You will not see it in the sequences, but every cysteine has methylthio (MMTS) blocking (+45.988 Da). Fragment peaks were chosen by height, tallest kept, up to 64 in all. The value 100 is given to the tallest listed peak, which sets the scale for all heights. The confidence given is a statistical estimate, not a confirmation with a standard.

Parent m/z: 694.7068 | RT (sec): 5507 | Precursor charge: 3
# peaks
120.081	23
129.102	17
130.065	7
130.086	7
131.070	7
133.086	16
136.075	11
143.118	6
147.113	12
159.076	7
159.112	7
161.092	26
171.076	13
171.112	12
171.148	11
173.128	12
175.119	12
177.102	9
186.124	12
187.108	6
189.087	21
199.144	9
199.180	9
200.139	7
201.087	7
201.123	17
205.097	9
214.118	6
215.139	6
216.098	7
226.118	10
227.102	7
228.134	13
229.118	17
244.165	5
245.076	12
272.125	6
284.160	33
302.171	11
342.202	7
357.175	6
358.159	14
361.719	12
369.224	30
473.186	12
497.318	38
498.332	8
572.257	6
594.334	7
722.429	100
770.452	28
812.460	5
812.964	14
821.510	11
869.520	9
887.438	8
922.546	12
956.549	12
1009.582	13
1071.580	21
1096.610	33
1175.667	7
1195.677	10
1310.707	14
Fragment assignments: y1 +K at 147.113 | y4 +PPR at 497.318 | y6 +PQ at 722.429 | y6²⁺ at 361.719 | y8 +TV at 922.546 | y9 +S at 1009.582 | y10 +S at 1096.610 | y11 +V at 1195.677 | y12 +D at 1310.707 | b2 +TS at 189.087 | b3 +L at 302.171 | b8 at 887.438 | y1-H2O at 129.102 | y1-NH3 at 130.086 | b2-H2O at 171.076 | b3-H2O at 284.160 | a2 at 161.092 | int VS-CO at 159.112 | int SL-CO at 173.128 | int VS at 187.108 | int SL at 201.123 | int PQ at 226.118 | int LD at 229.118 | int DE at 245.076 | int LLD at 342.202 | int LDE at 358.159 | int DELD at 473.186
Plausible peptides:
* TSLLDELDVSSTVPQPPRK 0.99
Mods: none
Elemental formula: C90H152N24O32
Calculated monoisotopic mass: 2081.1004 Da
Precursor mass error: -0.9 ppm
Matched intensity: 56%
Cleavages seen: 10 of 18
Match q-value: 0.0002
Protein's organism: Marchantia polymorpha
Precursor neutral mass: 2081.099 Da

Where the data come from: Sample species: Marchantia polymorpha. Digestion of the proteins employed trypsin. Acquisition: HCD on Orbitrap Exploris 480.